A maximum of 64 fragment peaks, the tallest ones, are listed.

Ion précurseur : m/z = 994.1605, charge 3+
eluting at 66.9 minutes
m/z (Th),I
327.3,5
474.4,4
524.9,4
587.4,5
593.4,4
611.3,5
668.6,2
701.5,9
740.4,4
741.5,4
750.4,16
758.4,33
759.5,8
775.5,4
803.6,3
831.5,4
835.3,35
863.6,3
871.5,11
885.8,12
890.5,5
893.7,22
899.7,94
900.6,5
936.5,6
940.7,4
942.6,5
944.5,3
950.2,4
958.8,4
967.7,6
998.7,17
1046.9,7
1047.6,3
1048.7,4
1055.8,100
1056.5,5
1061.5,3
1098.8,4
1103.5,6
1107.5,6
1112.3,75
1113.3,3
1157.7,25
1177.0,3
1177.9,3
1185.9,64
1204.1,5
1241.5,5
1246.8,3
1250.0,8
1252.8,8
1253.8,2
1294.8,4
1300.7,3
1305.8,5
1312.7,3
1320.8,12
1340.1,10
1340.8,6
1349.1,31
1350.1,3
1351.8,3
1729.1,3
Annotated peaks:
327.3	y5^2
593.4	b5-H2O
611.3	b5
740.4	b6-H2O
741.5	b6-NH3
750.4	y6
758.4	b6
759.5	b6 iso1
835.3	y15^2
863.6	y7
871.5	b7
885.8	y16^2
893.7	b16^2
899.7	y24^3
950.2	y17^2
998.7	y18^2
1048.7	y9
1055.8	y19^2
1112.3	y20^2
1185.9	y21^2
1252.8	y11
1253.8	y11 iso1
1312.7	b11
1340.1	y24-H2O^2 or y24-NH3^2
1349.1	y24^2
1351.8	y12
Top candidate: [+27.9949]-QQPTQFINPETPGYVGFANLPNQVHR, probability 0.85
Modified residues: formylation on the N-terminus; Molecular formula: C134H198N38O40; Calculated monoisotopic mass: 2979.4628 Da; Explained intensity: 75%; Bonds covered: 15 of 25

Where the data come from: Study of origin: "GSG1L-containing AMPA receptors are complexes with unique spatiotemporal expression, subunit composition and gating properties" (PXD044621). The specimen is from Rattus norvegicus. The sample: material: brain membranes; extract: affinity purified protein complexes, in-gel tryptic digest. Digested with trypsin. Data acquired on LTQ Orbitrap Elite. MS2 resolution: low (0.5 m/z tolerance).